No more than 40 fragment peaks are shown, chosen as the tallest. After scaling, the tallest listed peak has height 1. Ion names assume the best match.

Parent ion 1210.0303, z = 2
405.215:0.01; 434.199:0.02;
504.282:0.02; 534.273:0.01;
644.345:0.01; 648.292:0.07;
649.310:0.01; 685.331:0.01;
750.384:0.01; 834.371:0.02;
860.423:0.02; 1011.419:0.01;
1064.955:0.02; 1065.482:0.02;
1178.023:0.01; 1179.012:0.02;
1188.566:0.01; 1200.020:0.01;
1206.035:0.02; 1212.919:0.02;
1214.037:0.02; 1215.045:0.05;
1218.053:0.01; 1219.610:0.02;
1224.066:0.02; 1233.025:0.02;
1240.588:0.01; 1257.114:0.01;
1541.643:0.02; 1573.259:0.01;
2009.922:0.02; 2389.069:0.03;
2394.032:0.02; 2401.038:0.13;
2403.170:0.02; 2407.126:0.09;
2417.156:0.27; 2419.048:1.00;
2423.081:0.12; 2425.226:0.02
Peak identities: 434.20 [y4] | 648.29 [y6 +DV] | 834.37 [y7 +W] | 1541.64 [y13] | 405.22 [b3 +QYI] | 504.28 [b4 +V] | 644.35 [b6-H2O] | 860.42 [b8-H2O] | 2419.05 [precursor]
Potential peptides:
1. QYIVSASESGEM(+15.99)C(+71.04)LWDVSDGR	fairly confident, 90%
Theoretical neutral mass: 2418.0468 Da | Error: -0.3 ppm | Backbone bonds with an ion: 6 of 20 | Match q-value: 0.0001 | Protein: WD repeat-containing protein 7 (WDR7, Q9Y4E6) | Location: 80-100 | Taxon: Homo sapiens

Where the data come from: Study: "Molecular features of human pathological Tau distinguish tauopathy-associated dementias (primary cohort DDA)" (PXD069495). The sample is from Homo sapiens. Recorded for this sample: material: cerebral cortex; clinical group: chronic traumatic encephalopathy; extract: sarkosyl-insoluble fraction. Digestion protease: trypsin. Acquisition was done on timsTOF Pro.